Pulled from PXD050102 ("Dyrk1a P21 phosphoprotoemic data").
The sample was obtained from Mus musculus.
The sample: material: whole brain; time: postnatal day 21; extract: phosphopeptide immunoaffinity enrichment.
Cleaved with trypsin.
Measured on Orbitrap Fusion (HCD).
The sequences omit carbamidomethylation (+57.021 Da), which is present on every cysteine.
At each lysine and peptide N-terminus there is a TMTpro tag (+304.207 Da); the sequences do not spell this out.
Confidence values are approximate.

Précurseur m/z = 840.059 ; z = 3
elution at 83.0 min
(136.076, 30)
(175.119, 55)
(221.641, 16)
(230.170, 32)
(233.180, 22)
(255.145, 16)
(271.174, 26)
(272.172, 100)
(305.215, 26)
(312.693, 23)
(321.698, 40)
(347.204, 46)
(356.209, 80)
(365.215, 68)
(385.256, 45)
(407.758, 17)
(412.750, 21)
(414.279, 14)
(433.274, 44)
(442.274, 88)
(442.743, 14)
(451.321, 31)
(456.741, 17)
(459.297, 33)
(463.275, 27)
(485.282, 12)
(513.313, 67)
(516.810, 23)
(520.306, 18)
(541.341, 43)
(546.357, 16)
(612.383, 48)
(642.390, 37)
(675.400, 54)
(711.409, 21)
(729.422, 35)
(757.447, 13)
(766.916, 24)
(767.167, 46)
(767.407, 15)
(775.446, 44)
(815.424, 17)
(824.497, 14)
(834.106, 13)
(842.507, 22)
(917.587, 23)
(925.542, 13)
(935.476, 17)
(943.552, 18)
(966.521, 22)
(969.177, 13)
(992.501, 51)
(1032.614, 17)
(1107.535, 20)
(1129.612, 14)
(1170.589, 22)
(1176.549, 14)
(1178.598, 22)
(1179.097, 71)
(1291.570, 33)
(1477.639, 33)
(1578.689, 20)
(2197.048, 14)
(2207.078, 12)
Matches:
1. HVTSLTGEDS[+79.9663]DGCYVQLPR (confidence 0.99)
Backbone bonds with an ion: 16 of 18; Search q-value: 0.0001; Species: Mus musculus; Measured neutral mass: 2517.155 Da; Order taken from the database: G7-E8, D9-S10
Assignments: 136.076 imm. Y, 175.119 y1, 221.641 b1 2+, 255.145 y2-NH3, 271.174 b2 2+, 272.172 y2, 305.215 whole tag, 312.693 b3-H2O 2+, 321.698 b3 2+, 356.209 b4-H2O 2+, 365.215 b4 2+, 385.256 y3, 412.750 b5-H2O 2+, 414.279 a1, 442.274 b1, 463.275 b6-H2O 2+, 513.313 y4, 541.341 b2, 612.383 y5, 642.390 b3, 711.409 b4-H2O, 729.422 b4, 775.446 y6, 824.497 b5-H2O, 842.507 b5, 925.542 b6-H2O, 935.476 y7, 943.552 b6, 992.501 y8, 1107.535 y9, 1129.612 b8, 1176.549 y10-H3PO4, 1291.570 y11-H3PO4, 1477.639 y13-H3PO4, 1578.689 y14-H3PO4